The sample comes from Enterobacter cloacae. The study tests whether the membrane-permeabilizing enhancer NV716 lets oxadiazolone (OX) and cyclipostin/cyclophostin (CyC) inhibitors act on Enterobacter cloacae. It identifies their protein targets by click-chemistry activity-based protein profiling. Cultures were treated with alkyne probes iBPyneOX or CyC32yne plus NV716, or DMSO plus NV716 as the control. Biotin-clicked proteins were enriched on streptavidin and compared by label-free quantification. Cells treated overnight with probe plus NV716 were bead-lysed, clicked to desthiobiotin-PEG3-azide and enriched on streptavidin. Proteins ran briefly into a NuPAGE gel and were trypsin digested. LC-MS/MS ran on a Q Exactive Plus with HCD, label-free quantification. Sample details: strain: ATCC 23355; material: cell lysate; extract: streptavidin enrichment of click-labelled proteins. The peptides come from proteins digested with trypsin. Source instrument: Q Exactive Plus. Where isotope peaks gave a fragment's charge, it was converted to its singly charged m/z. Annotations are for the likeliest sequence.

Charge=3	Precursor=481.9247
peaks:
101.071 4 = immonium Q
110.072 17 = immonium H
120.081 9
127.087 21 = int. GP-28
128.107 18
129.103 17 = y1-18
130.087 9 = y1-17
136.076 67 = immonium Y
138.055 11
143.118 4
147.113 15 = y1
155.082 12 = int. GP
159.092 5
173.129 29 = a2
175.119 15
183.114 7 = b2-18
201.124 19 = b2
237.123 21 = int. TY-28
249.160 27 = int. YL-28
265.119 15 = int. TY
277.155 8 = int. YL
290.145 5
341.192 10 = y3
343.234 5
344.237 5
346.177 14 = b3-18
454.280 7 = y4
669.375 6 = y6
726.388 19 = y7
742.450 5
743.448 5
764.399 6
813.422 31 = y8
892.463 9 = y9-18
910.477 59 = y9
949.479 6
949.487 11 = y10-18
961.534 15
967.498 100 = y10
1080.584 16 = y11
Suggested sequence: VTYLGPSGSQIGHK (99%)
Modified residues: none
Molecular formula: C64H102N18O20
Mass error: +0.3 ppm
Share of listed intensity explained: 83%
Bonds covered: 10 of 13